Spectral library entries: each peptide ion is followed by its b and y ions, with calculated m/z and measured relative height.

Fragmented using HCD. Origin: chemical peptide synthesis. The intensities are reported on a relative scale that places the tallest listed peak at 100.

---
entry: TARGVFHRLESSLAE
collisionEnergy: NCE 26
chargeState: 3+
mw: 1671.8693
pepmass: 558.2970
mz_values: [148.060, 173.092, 219.098, 332.182, 385.209, 463.259, 519.801, 584.323, 627.839, 632.352, 671.355, 727.897, 763.415, 904.473]
intensity_values: [54, 2, 50, 4, 1, 1, 1, 3, 2, 1, 28, 100, 76, 1]
ion: ["y1", "b2", "y2", "y3", "b7 2+", "b8 2+", "b9 2+", "b10 2+", "b11 2+", "b6", "b12 2+", "b13 2+", "b14 2+", "y8"]

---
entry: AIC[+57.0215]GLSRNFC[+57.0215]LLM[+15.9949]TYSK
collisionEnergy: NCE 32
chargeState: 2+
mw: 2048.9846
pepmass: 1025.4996
mz_values: [147.113, 185.128, 234.145, 345.159, 397.208, 402.181, 498.256, 515.265, 590.273, 602.297, 645.291, 646.804, 646.816, 703.358, 758.375, 758.398, 768.371, 776.875, 872.441, 933.439, 1019.509, 1031.490, 1179.540, 1292.601, 1292.624, 1405.708, 1552.743]
intensity_values: [26, 4, 100, 14, 72, 14, 80, 3, 25, 4, 35, 33, 33, 24, 32, 32, 4, 11, 15, 12, 32, 5, 27, 52, 52, 56, 12]
ion: ["y1", "b2", "y2", "b3", "y3", "b4", "y4", "b5", "b10 2+", "b6", "y5", "y10 2+", "b11 2+", "b12 2+", "y6", "b7", "y12 2+", "b13 2+", "b8", "y15 2+", "b9", "y8", "b10", "y10", "b11", "b12", "b13"]

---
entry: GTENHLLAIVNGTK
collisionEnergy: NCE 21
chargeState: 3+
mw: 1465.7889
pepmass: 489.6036
mz_values: [147.113, 159.076, 210.116, 248.160, 259.650, 270.114, 288.119, 305.182, 316.192, 326.656, 351.711, 383.198, 408.253, 418.717, 419.225, 464.795, 475.259, 518.293, 524.793, 533.324, 539.221, 590.346, 631.377, 652.305, 654.867, 660.849, 702.414, 705.391, 765.389, 815.499, 836.426, 928.583, 949.510, 1048.579, 1065.641, 1162.621]
intensity_values: [2, 26, 1, 1, 9, 5, 1, 6, 27, 3, 13, 18, 3, 20, 39, 1, 15, 84, 3, 7, 3, 22, 42, 11, 100, 1, 60, 1, 14, 8, 32, 1, 8, 1, 1, 1]
ion: ["y1", "b2", "y4 2+", "y2", "y5 2+", "b5 2+", "b3", "y3", "y6 2+", "b6 2+", "y7 2+", "b7 2+", "y8 2+", "b8 2+", "y4", "y9 2+", "b9 2+", "y5", "b10 2+", "y10 2+", "b5", "y11 2+", "y6", "b6", "y12 2+", "b13 2+", "y7", "y13 2+", "b7", "y8", "b8", "y9", "b9", "b10", "y10", "b11"]

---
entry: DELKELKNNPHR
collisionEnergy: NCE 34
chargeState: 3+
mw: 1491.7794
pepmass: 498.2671
mz_values: [156.593, 175.119, 205.119, 245.077, 262.140, 312.178, 319.162, 358.161, 383.209, 409.231, 439.751, 485.764, 504.273, 523.274, 542.785, 568.320, 615.298, 624.862, 637.316, 728.383, 765.411, 856.477, 878.495, 1007.538]
intensity_values: [2, 86, 20, 77, 4, 12, 9, 9, 11, 100, 21, 7, 28, 34, 8, 55, 19, 38, 40, 10, 8, 3, 6, 7]
ion: ["y2 2+", "y1", "y3 2+", "b2", "y4 2+", "y2", "y5 2+", "b3", "y6 2+", "y3", "y7 2+", "b8 2+", "y8 2+", "y4", "b9 2+", "y9 2+", "b5", "y10 2+", "y5", "b6", "y6", "b7", "y7", "y8"]

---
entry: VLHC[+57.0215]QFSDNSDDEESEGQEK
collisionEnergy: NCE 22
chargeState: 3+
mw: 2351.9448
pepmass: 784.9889
mz_values: [147.113, 213.160, 276.155, 350.219, 404.214, 461.235, 468.201, 494.221, 510.249, 525.715, 551.243, 583.228, 590.278, 594.759, 626.744, 638.308, 652.272, 677.310, 683.766, 709.786, 741.279, 774.307, 785.376, 806.353, 838.828, 872.408, 882.344, 935.395, 946.866, 987.435, 1039.406, 1050.422, 1101.478, 1165.449, 1188.510, 1252.481, 1418.564, 1481.551]
intensity_values: [2, 1, 3, 1, 1, 6, 1, 1, 1, 1, 3, 1, 3, 4, 2, 2, 3, 10, 1, 4, 1, 5, 100, 7, 4, 2, 1, 3, 1, 2, 1, 4, 1, 4, 1, 1, 1, 1]
ion: ["y1", "b2", "y2", "b3", "y3", "y4", "y8 2+", "b8 2+", "b4", "y9 2+", "b9 2+", "y10 2+", "y5", "b10 2+", "y11 2+", "b5", "b11 2+", "y6", "y12 2+", "b12 2+", "y13 2+", "b13 2+", "b6", "y7", "b14 2+", "b7", "b15 2+", "y8", "b16 2+", "b8", "b18 2+", "y9", "b9", "y10", "b10", "y11", "b12", "y13"]

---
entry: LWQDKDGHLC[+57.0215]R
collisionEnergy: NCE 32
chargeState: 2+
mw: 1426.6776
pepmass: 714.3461
mz_values: [175.119, 300.171, 335.150, 379.174, 428.229, 443.222, 448.234, 500.735, 543.256, 564.764, 585.293, 627.290, 642.314, 657.804, 671.351, 757.341, 786.378, 843.400, 885.436, 980.458, 1000.463, 1093.542, 1128.521, 1253.573, 1314.601]
intensity_values: [17, 56, 22, 2, 8, 14, 20, 9, 8, 32, 15, 1, 100, 77, 1, 58, 11, 3, 49, 6, 75, 6, 66, 2, 3]
ion: ["y1", "b2", "y2", "y6 2+", "b3", "y7 2+", "y3", "y8 2+", "b4", "y9 2+", "y4", "b10 2+", "y5", "y10 2+", "b5", "y6", "b6", "b7", "y7", "b8", "y8", "b9", "y9", "b10", "y10"]

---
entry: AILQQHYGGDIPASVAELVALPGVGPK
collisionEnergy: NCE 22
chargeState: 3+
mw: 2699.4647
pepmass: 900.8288
mz_values: [147.113, 185.128, 244.166, 301.187, 400.255, 457.277, 542.265, 554.330, 598.807, 647.333, 667.414, 682.852, 726.367, 738.451, 752.940, 775.902, 811.420, 837.519, 854.452, 875.942, 911.473, 932.484, 950.603, 968.495, 982.018, 1017.536, 1074.078, 1079.646, 1083.522, 1150.683, 1151.115, 1196.606, 1249.751, 1364.696, 1451.728, 1550.796]
intensity_values: [1, 2, 3, 18, 1, 2, 2, 100, 3, 3, 72, 6, 10, 85, 10, 8, 25, 66, 2, 74, 2, 62, 19, 6, 43, 48, 14, 17, 4, 18, 2, 32, 3, 3, 2, 3]
ion: ["y1", "b2", "y2", "y3", "y4", "y5", "b10 2+", "y6", "b11 2+", "b12 2+", "y7", "b13 2+", "b14 2+", "y8", "y16 2+", "b15 2+", "b16 2+", "y9", "b7", "b17 2+", "b8", "b18 2+", "y10", "b9", "b19 2+", "b20 2+", "y22 2+", "y11", "b10", "y12", "b23 2+", "b11", "y13", "b13", "b14", "b15"]

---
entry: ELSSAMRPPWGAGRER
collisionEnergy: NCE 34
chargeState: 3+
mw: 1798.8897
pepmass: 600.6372
mz_values: [175.119, 243.134, 416.215, 464.741, 513.267, 591.318, 645.343, 656.838, 692.357, 735.873, 748.875, 775.377, 779.389, 813.396, 835.931, 1025.528]
intensity_values: [63, 34, 3, 6, 44, 19, 13, 19, 28, 27, 6, 4, 100, 15, 8, 12]
ion: ["y1", "b2", "y7 2+", "y8 2+", "y9 2+", "y10 2+", "y6", "y11 2+", "y12 2+", "y13 2+", "b14 2+", "b7", "y14 2+", "b15 2+", "y15 2+", "y9"]

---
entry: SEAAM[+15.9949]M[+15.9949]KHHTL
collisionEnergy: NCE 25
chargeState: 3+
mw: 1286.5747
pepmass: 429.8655
mz_values: [132.102, 217.082, 233.150, 288.119, 370.208, 465.220, 500.739, 536.257, 600.779, 782.398]
intensity_values: [3, 34, 4, 4, 3, 6, 9, 100, 12, 3]
ion: ["y1", "b2", "y2", "b3", "y3", "y7 2+", "y8 2+", "y9 2+", "y10 2+", "y6"]